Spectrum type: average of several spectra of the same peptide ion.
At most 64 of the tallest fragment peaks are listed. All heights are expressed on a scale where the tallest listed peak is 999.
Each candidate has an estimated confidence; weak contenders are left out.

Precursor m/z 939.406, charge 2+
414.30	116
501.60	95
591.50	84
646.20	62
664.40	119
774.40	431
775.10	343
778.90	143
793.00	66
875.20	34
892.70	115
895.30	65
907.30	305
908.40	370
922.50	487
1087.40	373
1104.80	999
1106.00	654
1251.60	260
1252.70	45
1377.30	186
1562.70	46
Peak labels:
* 414.30 = y4
* 501.60 = y5
* 664.40 = y6
* 892.70 = y8
* 1104.80 = y10
* 1251.60 = y11
* 774.40 = b6
* 1377.30 = b11
* 1106.00 = y10 iso1
* 1252.70 = y11 iso1
Best hit: TSQM(+15.99)YM(+15.99)PDNNYSPAVK, probability 0.90
PTMs: oxidation on M4 and oxidation on M6
Bonds covered: 6 of 15
Source protein: Eisosome protein sle1 (sle1, O13858)
Protein's organism: Schizosaccharomyces pombe

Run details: Sample: Schizosaccharomyces pombe. The fragmentation method was CID. Low-resolution MS/MS; allow 0.5 m/z on fragment masses.